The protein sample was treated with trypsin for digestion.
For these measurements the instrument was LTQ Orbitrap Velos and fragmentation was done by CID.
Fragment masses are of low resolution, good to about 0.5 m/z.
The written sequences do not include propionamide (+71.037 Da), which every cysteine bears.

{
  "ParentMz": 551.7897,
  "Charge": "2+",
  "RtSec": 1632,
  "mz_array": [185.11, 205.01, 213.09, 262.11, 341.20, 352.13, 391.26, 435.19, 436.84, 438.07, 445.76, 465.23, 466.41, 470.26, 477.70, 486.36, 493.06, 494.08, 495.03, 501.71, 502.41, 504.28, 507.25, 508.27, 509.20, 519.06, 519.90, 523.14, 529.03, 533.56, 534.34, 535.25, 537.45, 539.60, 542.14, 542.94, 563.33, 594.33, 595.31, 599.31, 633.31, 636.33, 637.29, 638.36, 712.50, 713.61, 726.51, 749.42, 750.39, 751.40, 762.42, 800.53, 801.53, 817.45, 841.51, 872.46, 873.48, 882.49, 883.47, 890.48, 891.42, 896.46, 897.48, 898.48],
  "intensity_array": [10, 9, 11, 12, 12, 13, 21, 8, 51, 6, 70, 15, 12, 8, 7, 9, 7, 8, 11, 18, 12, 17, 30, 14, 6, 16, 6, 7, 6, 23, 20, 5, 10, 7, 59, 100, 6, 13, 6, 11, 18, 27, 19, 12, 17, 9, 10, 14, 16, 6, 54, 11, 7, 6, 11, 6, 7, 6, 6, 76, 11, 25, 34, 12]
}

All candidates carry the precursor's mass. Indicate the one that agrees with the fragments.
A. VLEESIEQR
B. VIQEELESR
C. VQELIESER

B fits best. Matched b and y ions stand at 5 for A, 14 for B and 7 for C.

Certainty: very high
What each peak is:
  213.09 b2
  262.11 y2
  341.20 b3
  391.26 y3
  445.76 y7++
  470.26 b4
  486.36 y4-H2O
  502.41 y8++
  504.28 y4
  542.94 p-H2O++
  599.31 b5
  633.31 y5
  712.50 b6
  713.61 b6 iso1
  762.42 y6
  841.51 b7
  872.46 y7-H2O
  873.48 y7-NH3
  890.48 y7
  891.42 y7 iso1